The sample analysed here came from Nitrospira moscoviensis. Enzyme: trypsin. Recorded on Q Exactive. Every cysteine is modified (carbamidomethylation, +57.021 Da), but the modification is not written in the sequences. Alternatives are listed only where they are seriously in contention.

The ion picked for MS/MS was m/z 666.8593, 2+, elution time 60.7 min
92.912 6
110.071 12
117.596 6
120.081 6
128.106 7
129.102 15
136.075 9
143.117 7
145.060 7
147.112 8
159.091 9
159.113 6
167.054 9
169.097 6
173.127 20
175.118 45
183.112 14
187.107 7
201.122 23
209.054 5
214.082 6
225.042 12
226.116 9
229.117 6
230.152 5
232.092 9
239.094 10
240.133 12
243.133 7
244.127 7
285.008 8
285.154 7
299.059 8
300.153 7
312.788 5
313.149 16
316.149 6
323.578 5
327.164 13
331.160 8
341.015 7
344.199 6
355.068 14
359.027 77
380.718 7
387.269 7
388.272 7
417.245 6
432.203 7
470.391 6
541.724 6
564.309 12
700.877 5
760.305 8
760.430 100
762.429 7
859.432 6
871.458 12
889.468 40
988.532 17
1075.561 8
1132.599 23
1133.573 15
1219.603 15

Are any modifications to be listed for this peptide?
The answer is no.

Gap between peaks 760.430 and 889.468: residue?
The separation is 129.038, consistent with glutamate (E) at residue mass 129.043.

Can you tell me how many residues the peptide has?
The peptide is 12 residues long.

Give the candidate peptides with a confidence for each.
LSGSVEPVFLER
How sure: confident, 99%

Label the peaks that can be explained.
175.118 is y1, 417.245 is y3, 564.309 is y4, 760.430 is y6, 380.718 is y6(2+), 889.468 is y7, 988.532 is y8, 1075.561 is y9, 1132.599 is y10, 1219.603 is y11, 201.122 is b2, 871.458 is y7-18, 183.112 is b2-18, 240.133 is b3-18, 327.164 is b4-18, 173.127 is a2, 230.152 is a3, 145.060 is int SG, 159.113 is int SV-28, 169.097 is int SV-18, 187.107 is int SV, 214.082 is int SGS-18, 226.116 is int GSV-18, 229.117 is int VE, 232.092 is int SGS, 243.133 is int LE, 244.127 is int GSV, 316.149 is int SVE, 331.160 is int SGSV, 120.081 is Imm-F

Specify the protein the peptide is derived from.
Radical SAM core domain-containing protein (NITMOv2_1687, A0A0K2GBX0), residues 247 to 258.

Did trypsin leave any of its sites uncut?
No site was missed.

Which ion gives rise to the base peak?
The ion y6 gives the peak at m/z 760.430; it corresponds to the last 6 residues (PVFLER), charge 1+.

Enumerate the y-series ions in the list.
y1, y3, y4, y6, y7, y8, y9, y10 and y11.